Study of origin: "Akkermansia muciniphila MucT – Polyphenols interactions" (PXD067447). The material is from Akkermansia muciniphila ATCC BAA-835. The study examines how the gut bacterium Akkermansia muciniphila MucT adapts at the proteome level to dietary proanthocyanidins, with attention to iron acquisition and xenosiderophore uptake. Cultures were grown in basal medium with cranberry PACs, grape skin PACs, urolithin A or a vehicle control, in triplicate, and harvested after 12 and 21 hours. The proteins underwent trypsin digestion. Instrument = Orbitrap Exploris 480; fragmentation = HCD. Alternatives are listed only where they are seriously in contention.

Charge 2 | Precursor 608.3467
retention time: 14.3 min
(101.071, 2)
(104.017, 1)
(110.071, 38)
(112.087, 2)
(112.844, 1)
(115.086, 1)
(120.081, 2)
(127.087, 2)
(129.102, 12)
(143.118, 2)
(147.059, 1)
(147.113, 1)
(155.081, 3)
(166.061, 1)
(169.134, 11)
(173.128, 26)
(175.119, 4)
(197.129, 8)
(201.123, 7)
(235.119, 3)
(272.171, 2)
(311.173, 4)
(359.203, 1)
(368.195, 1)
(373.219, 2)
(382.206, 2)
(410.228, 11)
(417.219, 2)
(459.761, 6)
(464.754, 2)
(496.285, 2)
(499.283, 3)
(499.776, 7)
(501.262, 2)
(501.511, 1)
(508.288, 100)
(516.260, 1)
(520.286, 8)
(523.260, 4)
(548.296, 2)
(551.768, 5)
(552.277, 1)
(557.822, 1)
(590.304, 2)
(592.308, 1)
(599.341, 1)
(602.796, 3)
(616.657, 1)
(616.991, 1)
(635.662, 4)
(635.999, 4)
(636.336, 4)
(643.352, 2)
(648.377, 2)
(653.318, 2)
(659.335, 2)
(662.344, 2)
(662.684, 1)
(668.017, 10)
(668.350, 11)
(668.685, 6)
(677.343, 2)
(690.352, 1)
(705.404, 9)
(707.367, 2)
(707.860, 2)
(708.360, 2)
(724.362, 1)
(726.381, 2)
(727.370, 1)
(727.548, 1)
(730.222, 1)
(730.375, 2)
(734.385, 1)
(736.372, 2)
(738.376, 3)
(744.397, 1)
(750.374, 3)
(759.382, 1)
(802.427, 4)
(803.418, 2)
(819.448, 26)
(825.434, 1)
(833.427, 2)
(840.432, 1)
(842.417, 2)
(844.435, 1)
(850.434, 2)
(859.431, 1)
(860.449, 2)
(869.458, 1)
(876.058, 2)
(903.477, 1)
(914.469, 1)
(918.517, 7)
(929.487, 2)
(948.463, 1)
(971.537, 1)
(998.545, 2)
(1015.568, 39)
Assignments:
Imm-R-NH3 112.087
Imm-F 120.081
internal-VP-CO 169.134
a2 173.128
y1 175.119
internal-VP 197.129
b2 201.123
y2 272.171
internal-PVN 311.173
internal-PVNG 368.195
y3 373.219
y7^2 410.228
y8^2 459.761
internal-PVNGK 496.285
y9-H2O^2 499.283
y9-NH3^2 499.776
y9^2 508.288
y4 520.286
y10^2 557.822
p-H2O^2 599.341
internal-PVNGKF 643.352
y5 648.377
y6 705.404
y7-NH3 802.427
y7 819.448
y8 918.517
y9-NH3 998.545
y9 1015.568
Peptide: TVPVNGKFTPR [0.99]
PTMs: none | Elemental formula: C55H90N16O15 | Calculated monoisotopic mass: 1214.6772 Da | Mass error: +1.4 ppm | Backbone bonds with an ion: 10 of 10 | Protein match: Xaa-Pro aminopeptidase (Amuc_1106, B2UR47) | Protein positions: 276-286 | Taxon: Akkermansia muciniphila | Order taken from the database: none